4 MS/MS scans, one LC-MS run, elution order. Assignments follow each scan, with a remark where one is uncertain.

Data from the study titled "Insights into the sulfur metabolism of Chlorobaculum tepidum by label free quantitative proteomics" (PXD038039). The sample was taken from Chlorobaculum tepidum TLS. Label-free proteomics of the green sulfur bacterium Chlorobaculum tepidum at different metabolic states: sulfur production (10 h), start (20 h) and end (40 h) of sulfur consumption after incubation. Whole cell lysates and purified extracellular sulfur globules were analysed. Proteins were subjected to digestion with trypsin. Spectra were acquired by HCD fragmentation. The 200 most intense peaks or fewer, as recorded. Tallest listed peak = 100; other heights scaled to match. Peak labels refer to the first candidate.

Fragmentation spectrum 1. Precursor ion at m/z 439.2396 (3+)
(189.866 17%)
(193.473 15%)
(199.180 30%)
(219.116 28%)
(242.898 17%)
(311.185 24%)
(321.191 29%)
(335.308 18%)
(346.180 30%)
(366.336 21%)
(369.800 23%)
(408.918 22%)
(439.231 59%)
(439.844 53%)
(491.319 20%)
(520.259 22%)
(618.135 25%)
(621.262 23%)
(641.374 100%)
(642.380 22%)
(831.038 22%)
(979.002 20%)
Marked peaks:
  641.374 y6
  321.191 y6^2
  346.180 b3 +M[Oxidation]VV
  219.116 a2
  311.185 int(PGR)
  642.380 y6 13C
Candidates:
1. M[Oxidation]VVETVPGRPSK [60%]

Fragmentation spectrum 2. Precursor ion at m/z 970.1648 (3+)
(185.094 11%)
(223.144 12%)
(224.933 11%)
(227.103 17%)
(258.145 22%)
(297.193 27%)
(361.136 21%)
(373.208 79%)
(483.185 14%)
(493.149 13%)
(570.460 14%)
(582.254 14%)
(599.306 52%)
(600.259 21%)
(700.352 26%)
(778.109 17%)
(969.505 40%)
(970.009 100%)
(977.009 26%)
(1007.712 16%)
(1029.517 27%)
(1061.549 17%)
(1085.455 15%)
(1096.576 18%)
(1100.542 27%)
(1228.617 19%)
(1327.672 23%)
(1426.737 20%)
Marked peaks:
  373.208 y3 +PEK
  599.306 y5 +PE
  700.352 y6 +T
  1029.517 y9 +TVE
  1100.542 y10 +A
  1228.617 y11 +Q
  1327.672 y12 +V
  1426.737 y13 +V
  977.009 y18^2
  1096.576 y21^2 +APA
  361.136 b4
  258.145 y2-18
  600.259 b7-18
  227.103 int(PE)
  297.193 int(PAK)
Candidates:
1. STGDSAVVAPAPAKTEVVQATVETPEPEK [90%]
Calculated mass: 2907.4713 Da | Precursor error: +0.4 ppm | Cleavages seen: 11 of 28 | Protein: HTH OST-type domain-containing protein (CT0467, Q8KF64) | Protein positions: 373-401

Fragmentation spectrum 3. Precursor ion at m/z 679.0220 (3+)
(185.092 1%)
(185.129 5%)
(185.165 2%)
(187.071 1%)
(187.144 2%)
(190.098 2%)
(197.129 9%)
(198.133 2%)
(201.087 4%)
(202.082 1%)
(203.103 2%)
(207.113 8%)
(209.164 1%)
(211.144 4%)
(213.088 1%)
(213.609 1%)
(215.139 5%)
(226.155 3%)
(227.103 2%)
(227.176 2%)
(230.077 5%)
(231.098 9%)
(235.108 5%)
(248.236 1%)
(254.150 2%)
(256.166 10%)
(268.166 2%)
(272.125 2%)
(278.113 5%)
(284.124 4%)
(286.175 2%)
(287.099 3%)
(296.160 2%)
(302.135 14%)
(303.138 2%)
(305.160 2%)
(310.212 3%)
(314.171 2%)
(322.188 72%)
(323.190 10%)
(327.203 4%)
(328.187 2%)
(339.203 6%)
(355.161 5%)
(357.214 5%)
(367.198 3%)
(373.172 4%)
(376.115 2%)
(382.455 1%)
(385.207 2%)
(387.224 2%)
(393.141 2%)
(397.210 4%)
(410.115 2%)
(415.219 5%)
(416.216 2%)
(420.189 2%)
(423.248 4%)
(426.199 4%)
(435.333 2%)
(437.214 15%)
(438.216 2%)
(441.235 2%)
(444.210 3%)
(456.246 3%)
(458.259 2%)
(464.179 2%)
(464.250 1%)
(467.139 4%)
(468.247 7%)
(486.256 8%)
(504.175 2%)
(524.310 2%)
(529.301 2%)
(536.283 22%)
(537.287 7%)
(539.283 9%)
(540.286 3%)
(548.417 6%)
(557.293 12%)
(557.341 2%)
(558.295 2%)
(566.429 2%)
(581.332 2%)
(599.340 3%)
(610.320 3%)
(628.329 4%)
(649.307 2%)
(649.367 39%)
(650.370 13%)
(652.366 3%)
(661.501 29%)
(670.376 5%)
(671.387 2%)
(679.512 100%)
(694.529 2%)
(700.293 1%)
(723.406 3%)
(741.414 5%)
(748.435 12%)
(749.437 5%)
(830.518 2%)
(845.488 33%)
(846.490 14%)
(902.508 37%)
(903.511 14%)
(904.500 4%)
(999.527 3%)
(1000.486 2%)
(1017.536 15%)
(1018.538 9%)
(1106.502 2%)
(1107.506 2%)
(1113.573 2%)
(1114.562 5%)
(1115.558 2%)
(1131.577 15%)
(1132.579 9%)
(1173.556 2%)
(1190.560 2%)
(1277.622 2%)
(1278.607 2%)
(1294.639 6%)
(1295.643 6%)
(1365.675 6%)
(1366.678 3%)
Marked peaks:
  322.188 y2 +FR
  437.214 y3 +D
  536.283 y4 +V
  649.367 y5 +L
  748.435 y6 +V
  845.488 y7 +P
  423.248 y7^2
  902.508 y8 +G
  1017.536 y9 +D
  1131.577 y10 +N
  1294.639 y11 +Y
  1365.675 y12 +A
  256.166 b3 +AAI
  357.214 b4 +T
  486.256 b5 +E
  557.293 b6 +A
  670.376 b7 +L
  741.414 b8 +A
  1190.560 b12
  305.160 y2-17
  420.189 y3-17
  999.527 y9-18
  1113.573 y10-18
  1114.562 y10-17
  1277.622 y11-17
  339.203 b4-18
  468.247 b5-18
  539.283 b6-18
  652.366 b7-18
  723.406 b8-18
  458.259 a5
  529.301 a6
  185.129 int(AI)
  187.144 int(IT-28)
  197.129 int(PV)
  201.087 int(EA)
  202.082 int(ND-28)
  203.103 int(TE-28)
  207.113 int(AY-28)
  213.088 int(TE-18)
  215.139 int(IT)
  230.077 int(ND)
  231.098 int(TE)
  235.108 int(AY)
  254.150 int(GPV)
  268.166 int(AIT-18)
  278.113 int(YN)
  284.124 int(TEA-18)
  286.175 int(AIT)
  287.099 int(NDG)
  296.160 int(EAL-18)
  302.135 int(TEA)
  310.212 int(PVL)
  314.171 int(EAL)
  328.187 int(LVD)
  385.207 int(EALA)
  393.141 int(YND)
  415.219 int(AITE)
  464.179 int(AYND)
  524.310 int(PVLVD)
  198.133 int(PV) 13C
  303.138 int(TEA) 13C
  323.190 y2 13C
  438.216 y3 13C
  537.287 y4 13C
  540.286 b6-18 13C
  558.295 b6 13C
  650.370 y5 13C
  749.437 y6 13C
  846.490 y7 13C
  903.511 y8 13C
  1018.538 y9 13C
  1115.558 y10-17 13C
  1132.579 y10 13C
  1295.643 y11 13C
  1366.678 y12 13C
Candidates:
1. AAITEALAYNDGPVLVDFR [99%]
Calculated mass: 2034.0422 Da | Precursor error: +1.0 ppm | Cleavages seen: 15 of 18 | Protein: Acetolactate synthase (ilvB, Q8KER5) | Protein positions: 524-542

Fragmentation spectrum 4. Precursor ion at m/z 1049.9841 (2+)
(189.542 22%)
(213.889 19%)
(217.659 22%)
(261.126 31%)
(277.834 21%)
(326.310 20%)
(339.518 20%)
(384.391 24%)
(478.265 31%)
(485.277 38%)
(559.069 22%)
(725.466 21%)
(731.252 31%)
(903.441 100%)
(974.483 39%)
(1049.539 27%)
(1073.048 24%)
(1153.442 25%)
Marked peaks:
  903.441 y8
  974.483 y9 +A
  485.277 b4
Candidates:
1. [Gln->pyro-Glu]-QFLLM[Oxidation]DTGGYAPENDTLSK [60%]